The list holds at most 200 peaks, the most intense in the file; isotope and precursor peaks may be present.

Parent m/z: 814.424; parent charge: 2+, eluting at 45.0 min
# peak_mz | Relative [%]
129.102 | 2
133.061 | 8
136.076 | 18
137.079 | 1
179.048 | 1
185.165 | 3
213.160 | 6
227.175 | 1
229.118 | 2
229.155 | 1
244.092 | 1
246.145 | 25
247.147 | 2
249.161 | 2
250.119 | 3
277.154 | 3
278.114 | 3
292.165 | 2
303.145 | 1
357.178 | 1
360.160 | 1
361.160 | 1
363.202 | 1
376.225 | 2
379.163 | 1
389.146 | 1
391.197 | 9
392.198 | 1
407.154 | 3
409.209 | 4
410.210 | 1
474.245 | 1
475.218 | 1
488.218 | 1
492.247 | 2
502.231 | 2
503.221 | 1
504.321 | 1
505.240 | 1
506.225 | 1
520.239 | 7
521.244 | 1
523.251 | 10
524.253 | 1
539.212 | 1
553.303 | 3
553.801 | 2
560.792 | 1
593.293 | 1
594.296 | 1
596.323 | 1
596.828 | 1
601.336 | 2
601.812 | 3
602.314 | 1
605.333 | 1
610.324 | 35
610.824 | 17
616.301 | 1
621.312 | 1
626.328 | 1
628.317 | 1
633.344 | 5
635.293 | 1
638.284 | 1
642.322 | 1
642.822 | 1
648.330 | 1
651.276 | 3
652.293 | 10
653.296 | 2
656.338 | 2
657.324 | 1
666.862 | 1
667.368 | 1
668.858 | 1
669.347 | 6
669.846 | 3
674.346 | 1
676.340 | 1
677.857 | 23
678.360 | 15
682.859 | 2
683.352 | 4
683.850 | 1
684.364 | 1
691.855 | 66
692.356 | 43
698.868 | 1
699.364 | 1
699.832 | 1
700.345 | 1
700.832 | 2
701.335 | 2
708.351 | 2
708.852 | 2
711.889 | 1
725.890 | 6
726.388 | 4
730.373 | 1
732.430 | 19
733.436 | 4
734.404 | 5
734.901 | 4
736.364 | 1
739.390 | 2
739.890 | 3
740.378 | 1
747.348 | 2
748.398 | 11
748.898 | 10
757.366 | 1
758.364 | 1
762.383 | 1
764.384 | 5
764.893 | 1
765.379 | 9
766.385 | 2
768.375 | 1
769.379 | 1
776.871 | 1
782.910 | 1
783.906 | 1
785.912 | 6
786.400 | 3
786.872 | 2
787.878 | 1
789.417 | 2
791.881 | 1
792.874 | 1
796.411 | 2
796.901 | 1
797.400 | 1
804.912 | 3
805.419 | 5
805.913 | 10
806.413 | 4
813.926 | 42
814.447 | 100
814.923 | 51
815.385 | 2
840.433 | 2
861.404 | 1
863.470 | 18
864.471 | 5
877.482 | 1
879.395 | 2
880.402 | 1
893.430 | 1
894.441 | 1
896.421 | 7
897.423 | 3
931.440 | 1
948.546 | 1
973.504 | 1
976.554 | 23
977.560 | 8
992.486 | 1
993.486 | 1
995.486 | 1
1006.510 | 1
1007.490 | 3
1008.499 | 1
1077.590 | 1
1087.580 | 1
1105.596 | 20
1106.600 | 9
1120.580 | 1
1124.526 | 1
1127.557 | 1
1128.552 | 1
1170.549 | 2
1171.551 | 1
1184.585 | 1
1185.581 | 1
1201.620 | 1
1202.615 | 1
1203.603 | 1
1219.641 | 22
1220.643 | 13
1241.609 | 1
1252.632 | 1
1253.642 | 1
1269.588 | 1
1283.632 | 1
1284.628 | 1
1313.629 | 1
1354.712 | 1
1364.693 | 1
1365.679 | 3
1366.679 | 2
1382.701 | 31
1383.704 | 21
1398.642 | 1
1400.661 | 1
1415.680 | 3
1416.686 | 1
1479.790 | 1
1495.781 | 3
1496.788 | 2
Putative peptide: VLYKEVMLENYIN (prob. 99%)
PTMs: none
Elemental formula: C75H118N16O22S
Theoretical neutral mass: 1626.8327 Da
Explained intensity: 60%
Measured neutral mass: 1626.833 Da
Interpreted peaks:
  691.855 b11^2+
  692.356 b11^2+ iso1
  610.324 b10^2+
  1382.701 b11
  246.145 y2
  976.554 b8
  1219.641 b10
  1383.704 b11 iso1
  1105.596 b9
  732.430 b6
  136.076 Imm-Y
  863.470 b7
  610.824 b10^2+ iso1
  1220.643 b10 iso1
  748.398 b12^2+
  523.251 y4
  652.293 y5
  748.898 b12^2+ iso1
  805.913 p-17^2+
  1106.600 b9 iso1
  765.379 y6
  391.197 y3-18
  133.061 y1
  977.560 b8 iso1
  896.421 y7
  520.239 int(LENY)
  213.160 b2
  864.471 b7 iso1
  805.419 p-18^2+
  409.209 y3
  733.436 b6 iso1
  806.413 p-17^2+ iso1
  185.165 a2
  277.154 int(LY)
  278.114 int(NY)
  407.154 int(ENY)
  1495.781 b12
  1365.679 b11-17
  553.303 b9^2+
  739.890 b12-17^2+
  1415.680 y11
  601.812 b10-17^2+
  897.423 y7 iso1
  250.119 int(NY-28)
  653.296 y5 iso1
  1496.788 b12 iso1
  708.852 y11^2+ iso1
  708.351 y11^2+
  249.161 int(LY-28)
  376.225 b3
  229.118 y2-17
  553.801 b9^2+ iso1
  766.385 y6 iso1
  739.390 b12-18^2+
  1366.679 b11-17 iso1
  247.147 y2 iso1
  292.165 int(YK)
  879.395 y7-17
  1202.615 b10-17
  1416.686 y11 iso1
  244.092 int(EN)
  357.178 int(LEN)
  1252.632 y10
  1364.693 b11-18
  524.253 y4 iso1
  521.244 int(LENY) iso1
  504.321 b4
  1354.712 a11
  360.160 int(EVM)
  1124.526 y9
  602.314 b10-17^2+ iso1
  1253.642 y10 iso1
  995.486 y8
  389.146 int(ENY-18)
  137.079 Imm-Y iso1
  488.218 int(MLEN)
  1087.580 b9-18
  410.210 y3 iso1
  392.198 y3-18 iso1
  699.832 y11-17^2+
  505.240 y4-18
  506.225 y4-17
  880.402 y7-17 iso1
  1201.620 b10-18

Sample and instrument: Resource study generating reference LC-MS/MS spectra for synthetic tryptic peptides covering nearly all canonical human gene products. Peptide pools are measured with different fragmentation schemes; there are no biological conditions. Experimental condition: run type: standard. For these spectra the fragmentation method was HCD. Material: synthetic peptides.